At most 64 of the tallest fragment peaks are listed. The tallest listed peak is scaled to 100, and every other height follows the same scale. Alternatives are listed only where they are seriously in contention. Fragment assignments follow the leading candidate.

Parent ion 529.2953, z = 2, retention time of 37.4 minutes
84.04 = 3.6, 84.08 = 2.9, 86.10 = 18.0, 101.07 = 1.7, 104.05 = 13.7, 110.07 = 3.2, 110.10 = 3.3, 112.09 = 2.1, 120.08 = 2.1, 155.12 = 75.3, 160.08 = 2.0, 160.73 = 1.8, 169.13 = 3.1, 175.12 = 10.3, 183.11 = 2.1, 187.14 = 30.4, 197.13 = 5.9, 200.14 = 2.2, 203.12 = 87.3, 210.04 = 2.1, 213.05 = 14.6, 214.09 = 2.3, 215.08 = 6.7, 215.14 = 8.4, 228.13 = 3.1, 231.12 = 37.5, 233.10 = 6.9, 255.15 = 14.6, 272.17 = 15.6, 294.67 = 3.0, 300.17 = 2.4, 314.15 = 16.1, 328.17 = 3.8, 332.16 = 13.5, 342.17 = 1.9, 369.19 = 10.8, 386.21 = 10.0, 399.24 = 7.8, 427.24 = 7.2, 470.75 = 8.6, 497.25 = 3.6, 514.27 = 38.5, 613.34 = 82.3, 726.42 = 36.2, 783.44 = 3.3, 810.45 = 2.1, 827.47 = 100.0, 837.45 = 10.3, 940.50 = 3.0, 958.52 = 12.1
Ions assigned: y1 (175.12), y2 (272.17), y3 (386.21), y4 (514.27), y5 (613.34), y6 (726.42), y7 (827.47), y8 (958.52), b2 (231.12), b3 (332.16), y2-NH3 (255.15), y3-NH3 (369.19), y7-NH3 (810.45), y8-H2O (940.50), y8-H2O 2+ (470.75), b3-H2O (314.15), b4-H2O (427.24), a2 (203.12), int. TI-CO (187.14), int. TI-H2O (197.13), int. VQ-CO (200.14), int. MT-H2O (215.08), int. TI (215.14), int. VQ (228.13), int. MT (233.10), int. VQN (342.17), imm. Q-NH3 (84.04), imm. L/I (86.10), imm. Q (101.07), imm. M (104.05), imm. R-NH3 (112.09)
Potential peptides:
1) VMTIVQNPR, 99%
Modified residues: none | Molecular formula: C45H80N14O13S | Calculated mass: 1056.5750 Da | Error: +1.0 ppm | Share of listed intensity explained: 80% | Bond coverage: 8 of 8 | Species: Dreissena polymorpha | Measured neutral mass: 1056.576 Da | Residues the ladder does not order: none

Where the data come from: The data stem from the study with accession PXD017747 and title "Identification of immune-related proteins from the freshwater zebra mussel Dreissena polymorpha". Material from Dreissena polymorpha was analysed. The peptides come from proteins digested with trypsin. Run on Q Exactive HF.